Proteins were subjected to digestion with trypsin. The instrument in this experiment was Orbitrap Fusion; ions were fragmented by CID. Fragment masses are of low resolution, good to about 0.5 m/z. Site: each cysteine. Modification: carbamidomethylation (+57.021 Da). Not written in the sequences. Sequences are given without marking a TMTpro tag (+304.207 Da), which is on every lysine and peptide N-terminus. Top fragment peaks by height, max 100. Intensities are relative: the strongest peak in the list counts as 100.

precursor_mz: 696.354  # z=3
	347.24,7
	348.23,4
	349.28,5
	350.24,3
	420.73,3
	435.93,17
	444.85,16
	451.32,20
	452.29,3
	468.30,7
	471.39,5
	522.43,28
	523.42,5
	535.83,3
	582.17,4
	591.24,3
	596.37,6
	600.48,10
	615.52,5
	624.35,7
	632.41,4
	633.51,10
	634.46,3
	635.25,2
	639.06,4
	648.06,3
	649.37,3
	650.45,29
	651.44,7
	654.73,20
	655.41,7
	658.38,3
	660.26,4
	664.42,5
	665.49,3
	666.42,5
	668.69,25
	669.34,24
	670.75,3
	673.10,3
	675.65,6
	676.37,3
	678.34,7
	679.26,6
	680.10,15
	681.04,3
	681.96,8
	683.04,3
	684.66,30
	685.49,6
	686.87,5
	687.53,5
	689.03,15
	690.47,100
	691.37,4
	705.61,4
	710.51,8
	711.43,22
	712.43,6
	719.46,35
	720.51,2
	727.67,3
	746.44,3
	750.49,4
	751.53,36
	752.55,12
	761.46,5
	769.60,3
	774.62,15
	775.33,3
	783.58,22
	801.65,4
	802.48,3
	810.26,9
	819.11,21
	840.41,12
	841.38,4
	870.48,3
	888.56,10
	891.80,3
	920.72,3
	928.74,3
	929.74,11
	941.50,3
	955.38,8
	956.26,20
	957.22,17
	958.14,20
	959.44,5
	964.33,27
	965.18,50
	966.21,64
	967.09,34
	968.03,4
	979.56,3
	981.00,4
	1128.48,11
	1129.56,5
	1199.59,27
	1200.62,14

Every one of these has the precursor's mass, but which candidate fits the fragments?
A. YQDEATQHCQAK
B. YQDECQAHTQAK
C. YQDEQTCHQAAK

B fits best.

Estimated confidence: near certain, 99%
Fragment matches: 444.85: y5^2, 451.32: y1, 452.29: y1 M+1, 468.30: b1, 522.43: y2, 523.42: y2 M+1, 596.37: b2, 600.48: b7^2, 624.35: y8^2, 632.41: y3-18, 633.51: y3-17, 634.46: y3-17 M+1, 650.45: y3, 651.44: y3 M+1, 680.10: y9-18^2, 689.03: y9^2, 690.47: precursor-18^3, 711.43: b3, 712.43: b3 M+1, 719.46: b9^2, 746.44: y10^2, 751.53: y4, 752.55: y4 M+1, 774.62: b10-18^2, 783.58: b10^2, 819.11: b11^2, 840.41: b4, 841.38: b4 M+1, 888.56: y5, 1128.48: b6, 1129.56: b6 M+1, 1199.59: b7, 1200.62: b7 M+1